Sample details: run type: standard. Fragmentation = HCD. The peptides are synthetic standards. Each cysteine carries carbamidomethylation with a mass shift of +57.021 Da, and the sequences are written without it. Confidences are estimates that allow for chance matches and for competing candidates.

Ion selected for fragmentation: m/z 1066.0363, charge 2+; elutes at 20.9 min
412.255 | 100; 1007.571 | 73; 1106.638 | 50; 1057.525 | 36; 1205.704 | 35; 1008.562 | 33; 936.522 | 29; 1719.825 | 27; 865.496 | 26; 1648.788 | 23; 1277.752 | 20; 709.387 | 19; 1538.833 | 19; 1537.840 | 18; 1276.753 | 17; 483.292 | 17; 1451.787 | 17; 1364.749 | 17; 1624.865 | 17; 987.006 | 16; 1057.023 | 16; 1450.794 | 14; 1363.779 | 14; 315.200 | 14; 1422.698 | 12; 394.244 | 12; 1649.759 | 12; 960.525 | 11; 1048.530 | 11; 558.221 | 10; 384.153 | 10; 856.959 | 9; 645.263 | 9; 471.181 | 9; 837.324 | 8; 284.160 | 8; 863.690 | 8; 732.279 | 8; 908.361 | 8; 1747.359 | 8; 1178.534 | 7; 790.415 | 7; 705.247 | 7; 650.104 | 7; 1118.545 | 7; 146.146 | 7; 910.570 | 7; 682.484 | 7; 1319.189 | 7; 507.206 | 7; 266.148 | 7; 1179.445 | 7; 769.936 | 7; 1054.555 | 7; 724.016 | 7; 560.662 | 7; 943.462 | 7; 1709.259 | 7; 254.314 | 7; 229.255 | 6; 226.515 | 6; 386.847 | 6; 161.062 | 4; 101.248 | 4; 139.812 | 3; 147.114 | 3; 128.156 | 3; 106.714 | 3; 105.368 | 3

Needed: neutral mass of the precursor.
First m/z − 1.00728, then × 2: 2130.058 Da.

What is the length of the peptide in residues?
Residue count: 23.

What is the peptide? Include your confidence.
TGSSSSSSSSAVVAARPEAPPAK
Chance of being right: 99%
Not ruled out: n/a

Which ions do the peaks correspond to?
y1 at 147.114, y3 at 315.200, y4-18 at 394.244, y4 at 412.255, y5 at 483.292, b6 at 507.206, y7 at 709.387, b10-18 at 837.324, y8 at 865.496, b11-18 at 908.361, y9 at 936.522, y21(2+) at 987.006, y10 at 1007.571, prec-18(2+) at 1057.023, prec-17(2+) at 1057.525, y11 at 1106.638, y12 at 1205.704, y13 at 1276.753, y13 iso1 at 1277.752, y14 at 1363.779, b16 at 1422.698, y15 at 1450.794, y15 iso1 at 1451.787, y16 at 1537.840, y16 iso1 at 1538.833, y17 at 1624.865, b18 at 1648.788, b19 at 1719.825

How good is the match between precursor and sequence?
The error is +1.3 ppm, given a calculated m/z of 1066.0349.

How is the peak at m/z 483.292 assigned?
m/z 483.292 represents y5, namely the last 5 residues (APPAK), charge 1+.

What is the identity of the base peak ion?
m/z 412.255 = y4; the last 4 residues (PPAK), charge 1+.